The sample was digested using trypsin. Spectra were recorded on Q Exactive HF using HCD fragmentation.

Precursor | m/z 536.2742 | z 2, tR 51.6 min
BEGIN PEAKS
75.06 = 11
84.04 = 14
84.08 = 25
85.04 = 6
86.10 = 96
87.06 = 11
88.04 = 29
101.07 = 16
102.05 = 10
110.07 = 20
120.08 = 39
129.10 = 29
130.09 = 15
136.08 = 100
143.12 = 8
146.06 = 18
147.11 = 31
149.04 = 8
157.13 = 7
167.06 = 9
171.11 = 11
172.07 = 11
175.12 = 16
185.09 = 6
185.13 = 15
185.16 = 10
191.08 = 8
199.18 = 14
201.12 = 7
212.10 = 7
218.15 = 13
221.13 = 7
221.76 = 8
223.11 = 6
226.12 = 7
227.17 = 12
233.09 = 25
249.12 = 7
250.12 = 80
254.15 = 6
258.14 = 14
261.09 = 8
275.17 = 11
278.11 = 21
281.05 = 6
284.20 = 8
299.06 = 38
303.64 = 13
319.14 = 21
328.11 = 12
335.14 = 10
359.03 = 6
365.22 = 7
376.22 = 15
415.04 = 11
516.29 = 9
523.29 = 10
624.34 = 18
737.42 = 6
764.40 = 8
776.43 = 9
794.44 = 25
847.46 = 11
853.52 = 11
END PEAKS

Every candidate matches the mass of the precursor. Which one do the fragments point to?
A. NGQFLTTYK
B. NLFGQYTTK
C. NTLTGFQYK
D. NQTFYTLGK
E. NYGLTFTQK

Option E.

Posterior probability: 0.99
Identified fragments: [(147.11, "y1"), (275.17, "y2"), (376.22, "y3"), (523.29, "y4"), (624.34, "y5"), (737.42, "y6"), (794.44, "y7"), (278.11, "b2"), (335.14, "b3"), (129.10, "y1-H2O"), (130.09, "y1-NH3"), (258.14, "y2-NH3"), (776.43, "y7-H2O"), (261.09, "b2-NH3"), (87.06, "a1"), (250.12, "a2"), (143.12, "GL-CO internal"), (171.11, "GL internal"), (221.13, "TF-CO internal"), (249.12, "TF internal"), (84.04, "imm(Q-NH3)"), (84.08, "imm(K-NH3)"), (86.10, "imm(L/I)"), (101.07, "imm(Q)"), (120.08, "imm(F)"), (136.08, "imm(Y)")]